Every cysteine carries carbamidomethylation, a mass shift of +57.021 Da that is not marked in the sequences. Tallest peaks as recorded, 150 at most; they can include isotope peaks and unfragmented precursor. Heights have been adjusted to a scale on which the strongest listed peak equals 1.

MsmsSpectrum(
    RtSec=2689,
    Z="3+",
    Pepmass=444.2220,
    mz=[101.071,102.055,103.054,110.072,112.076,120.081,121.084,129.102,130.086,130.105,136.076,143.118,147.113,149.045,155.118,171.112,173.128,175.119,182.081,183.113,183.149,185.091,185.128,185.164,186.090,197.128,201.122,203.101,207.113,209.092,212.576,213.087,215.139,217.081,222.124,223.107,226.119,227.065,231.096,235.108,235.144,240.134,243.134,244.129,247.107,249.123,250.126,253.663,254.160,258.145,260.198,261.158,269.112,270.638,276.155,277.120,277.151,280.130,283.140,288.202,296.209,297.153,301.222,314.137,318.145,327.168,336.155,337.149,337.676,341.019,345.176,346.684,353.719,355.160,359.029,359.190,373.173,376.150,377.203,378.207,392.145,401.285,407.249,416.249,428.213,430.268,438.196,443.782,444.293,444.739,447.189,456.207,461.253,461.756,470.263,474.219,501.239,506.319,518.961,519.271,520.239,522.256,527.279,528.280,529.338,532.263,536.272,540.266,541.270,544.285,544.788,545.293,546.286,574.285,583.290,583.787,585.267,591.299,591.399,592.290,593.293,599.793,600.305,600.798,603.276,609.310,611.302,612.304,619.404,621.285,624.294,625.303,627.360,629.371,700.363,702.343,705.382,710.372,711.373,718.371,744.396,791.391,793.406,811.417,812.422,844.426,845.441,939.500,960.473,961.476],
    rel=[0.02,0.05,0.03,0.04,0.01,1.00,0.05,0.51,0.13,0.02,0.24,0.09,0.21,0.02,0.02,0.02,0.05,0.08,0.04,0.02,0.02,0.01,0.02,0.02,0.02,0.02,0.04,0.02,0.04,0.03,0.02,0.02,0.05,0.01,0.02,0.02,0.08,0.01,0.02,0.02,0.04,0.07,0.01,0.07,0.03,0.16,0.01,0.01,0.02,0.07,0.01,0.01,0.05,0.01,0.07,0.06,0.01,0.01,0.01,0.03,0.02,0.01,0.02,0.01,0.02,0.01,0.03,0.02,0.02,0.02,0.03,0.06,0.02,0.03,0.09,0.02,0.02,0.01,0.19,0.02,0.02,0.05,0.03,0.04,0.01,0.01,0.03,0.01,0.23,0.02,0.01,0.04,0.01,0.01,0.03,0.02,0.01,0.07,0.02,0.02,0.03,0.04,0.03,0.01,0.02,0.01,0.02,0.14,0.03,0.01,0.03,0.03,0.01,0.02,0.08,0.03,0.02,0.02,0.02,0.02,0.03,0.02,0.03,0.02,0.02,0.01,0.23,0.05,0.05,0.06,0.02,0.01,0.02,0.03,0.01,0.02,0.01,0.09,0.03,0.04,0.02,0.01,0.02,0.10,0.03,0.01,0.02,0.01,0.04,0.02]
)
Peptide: FEDKTVAYTEK
Assignment confidence: 0.99
Mods: none
Chemical formula: C60H91N13O21
Calculated monoisotopic mass: 1329.6452 Da
Precursor mass error: -0.8 ppm
Matched intensity: 66%
Bond coverage: 10 of 10
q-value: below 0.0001
Source protein: Protein disulfide-isomerase A3 (Pdia3, P27773)
Protein positions: 215-225
Organism: Mus musculus
Observed mass: 1329.644 Da
Labelled peaks:
m/z 120.08: immonium F
m/z 129.10: y1-H2O
m/z 136.08: immonium Y
m/z 611.30: y5
m/z 147.11: y1
m/z 377.20: y3
m/z 249.12: a2
m/z 540.27: y4
m/z 130.09: y1-NH3
m/z 811.42: y7
m/z 143.12: int. VA-CO
m/z 710.37: y6
m/z 583.29: y10-H2O++
m/z 276.16: y2
m/z 258.15: y2-H2O
m/z 244.13: int. DK
m/z 277.12: b2
m/z 346.68: y6-H2O++
m/z 621.29: b5
m/z 173.13: int. TV-CO
m/z 102.06: immonium E
m/z 612.30: y5 iso1
m/z 121.08: immonium F iso1
m/z 201.12: int. TV
m/z 522.26: y4-H2O
m/z 207.11: int. AY-CO
m/z 583.79: y10-H2O++ iso1
m/z 593.29: y5-H2O
m/z 711.37: y6 iso1
m/z 520.24: b4
m/z 470.26: y8++
m/z 541.27: y4 iso1
m/z 355.16: int. EDK-H2O
m/z 345.18: int. DKT
m/z 336.16: int. AYT
m/z 812.42: y7 iso1
m/z 130.11: y1-H2O iso1
m/z 171.11: int. VA
m/z 603.28: b5-H2O
m/z 702.34: b6-H2O
m/z 318.15: int. AYT-H2O
m/z 793.41: y7-H2O
m/z 378.21: y3 iso1
m/z 392.15: b3
m/z 592.29: y10++
m/z 231.10: int. TE
m/z 373.17: int. EDK
m/z 183.11: int. TV-H2O
m/z 235.11: int. AY
m/z 474.22: int. EDKT
m/z 359.19: y3-H2O
m/z 203.10: int. TE-CO
m/z 213.09: int. TE-H2O
m/z 327.17: int. DKT-H2O
m/z 791.39: b7
m/z 461.25: y8-H2O++
m/z 297.15: y5-H2O++
m/z 250.13: a2 iso1
m/z 270.64: y4++
m/z 461.76: y8-H2O++ iso1

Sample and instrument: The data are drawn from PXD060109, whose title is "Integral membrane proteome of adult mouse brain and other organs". Taxonomy: Mus musculus. Conditions of this sample: genotype: wild type; material: kidney; extract: integral membrane fraction (carbonate-extracted); time: adult. Digest: trypsin.